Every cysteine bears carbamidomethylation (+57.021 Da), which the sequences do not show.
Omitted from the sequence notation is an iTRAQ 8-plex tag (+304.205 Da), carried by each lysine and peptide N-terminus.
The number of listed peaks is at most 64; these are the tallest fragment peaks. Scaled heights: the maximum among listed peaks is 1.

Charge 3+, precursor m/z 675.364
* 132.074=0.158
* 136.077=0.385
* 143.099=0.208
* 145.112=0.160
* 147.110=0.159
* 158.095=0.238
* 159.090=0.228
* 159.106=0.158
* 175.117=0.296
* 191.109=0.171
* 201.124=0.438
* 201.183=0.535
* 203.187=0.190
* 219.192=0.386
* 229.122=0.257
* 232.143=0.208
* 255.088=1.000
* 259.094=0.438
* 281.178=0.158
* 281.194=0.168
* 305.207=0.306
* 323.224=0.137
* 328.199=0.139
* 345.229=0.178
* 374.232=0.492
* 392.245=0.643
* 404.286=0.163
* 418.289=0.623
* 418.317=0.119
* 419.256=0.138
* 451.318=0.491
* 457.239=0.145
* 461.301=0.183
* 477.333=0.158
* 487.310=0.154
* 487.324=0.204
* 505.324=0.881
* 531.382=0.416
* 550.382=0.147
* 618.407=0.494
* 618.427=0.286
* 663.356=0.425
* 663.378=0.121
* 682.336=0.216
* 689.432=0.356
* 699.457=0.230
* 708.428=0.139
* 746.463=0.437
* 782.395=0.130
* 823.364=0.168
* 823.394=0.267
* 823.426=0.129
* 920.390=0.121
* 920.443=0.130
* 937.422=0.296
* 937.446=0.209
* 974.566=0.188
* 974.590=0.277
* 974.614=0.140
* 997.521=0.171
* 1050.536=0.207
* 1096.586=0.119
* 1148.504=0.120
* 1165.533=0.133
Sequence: SILAGLDLNCGNFLGR [high]
Mods: only the fixed ones
Formula: C81[13C]7H146N25[15N]O26S
Theoretical neutral mass: 2023.0827 Da
Intensity explained: 32%
Precursor neutral mass: 2023.070 Da
Order taken from the database: A4-G5, G11-F13
Interpreted peaks: 175.12 [y1] | 232.14 [y2] | 345.23 [y3] | 663.36 [y6] | 823.39 [y7] | 937.42 [y8] | 1165.53 [y10] | 392.25 [b1] | 505.32 [b2] | 618.41 [b3] | 746.46 [b5] | 974.59 [b7] | 158.10 [y1-NH3] | 328.20 [y3-NH3] | 920.39 [y8-NH3] | 1148.50 [y10-NH3] | 487.32 [b2-H2O] | 477.33 [a2]

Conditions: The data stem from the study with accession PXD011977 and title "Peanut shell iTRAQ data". The sample was obtained from Arachis hypogaea. Recorded for this sample: run type: fraction series; material: shell; extract: high-pH reversed-phase peptide fraction; itraq channels: mixed treatment conditions. The peptides result from digestion with trypsin. Analysis was carried out on TripleTOF 5600.